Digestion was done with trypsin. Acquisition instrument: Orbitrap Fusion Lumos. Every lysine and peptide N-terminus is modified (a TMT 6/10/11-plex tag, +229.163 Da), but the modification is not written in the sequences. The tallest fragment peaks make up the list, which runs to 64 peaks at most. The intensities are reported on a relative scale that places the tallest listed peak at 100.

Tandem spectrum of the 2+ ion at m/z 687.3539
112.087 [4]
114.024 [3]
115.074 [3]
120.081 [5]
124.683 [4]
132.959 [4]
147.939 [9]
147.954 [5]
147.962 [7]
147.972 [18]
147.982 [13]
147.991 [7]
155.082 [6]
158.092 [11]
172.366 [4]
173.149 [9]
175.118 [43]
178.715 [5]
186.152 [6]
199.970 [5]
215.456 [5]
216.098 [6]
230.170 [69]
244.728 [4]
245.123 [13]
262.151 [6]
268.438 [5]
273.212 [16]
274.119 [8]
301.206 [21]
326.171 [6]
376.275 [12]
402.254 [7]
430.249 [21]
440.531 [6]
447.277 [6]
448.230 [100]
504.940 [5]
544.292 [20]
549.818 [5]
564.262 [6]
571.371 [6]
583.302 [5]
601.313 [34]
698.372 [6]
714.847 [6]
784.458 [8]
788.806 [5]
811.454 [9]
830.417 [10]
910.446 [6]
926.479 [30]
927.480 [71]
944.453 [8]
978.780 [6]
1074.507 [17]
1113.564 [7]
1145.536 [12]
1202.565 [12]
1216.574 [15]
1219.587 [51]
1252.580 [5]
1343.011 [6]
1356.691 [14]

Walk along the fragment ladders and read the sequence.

For precursor m/z 687.3539 and charge 2+: neutral mass 1372.693 Da.

The y-ion series, read from the C-terminus, with a start of 19.018 (water plus a proton):
y1 175.118: +156.100 = R
y2 262.151: +87.033 = S
y3 448.230: +186.079 = W
y 830.417: +382.187 = a stretch that the mass alone does not identify
y 944.453: +114.036 = N
Step from the last y ion to MH+: 429.25 = a gap that fits A + E, after taking off the terminal +229.16 (order open)

b series, read from the N-terminus, starting from a proton (1.007):
b1 301.206: +300.199 = A with the terminal +229.16
b2 430.249: +129.043 = E
b3 544.292: +114.043 = N
b4 601.313: +57.021 = G
b5 698.372: +97.059 = P
b6 811.454: +113.082 = L/I
b7 926.479: +115.025 = D
Mass difference, last b ion to MH+ minus H2O: 429.21 = a stretch that the mass alone does not identify

It matches AENGPIDWSR, which is 1372.694 Da by calculation. Caveat: nothing in these steps tells L from I.

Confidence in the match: 0.99
Fragment matches:
R-17 immonium 112.09
int. GP 155.08
y1-17 158.09
y1 175.12
whole tag 230.17
y2-17 245.12
y2 262.15
a1 273.21
int. WS 274.12
b1 301.21
int. PID 326.17
a2 402.25
b2 430.25
y3 448.23
b3 544.29
b4-18 583.30
b4 601.31
b5 698.37
b6 811.45
y7 830.42
b7 926.48
y8 944.45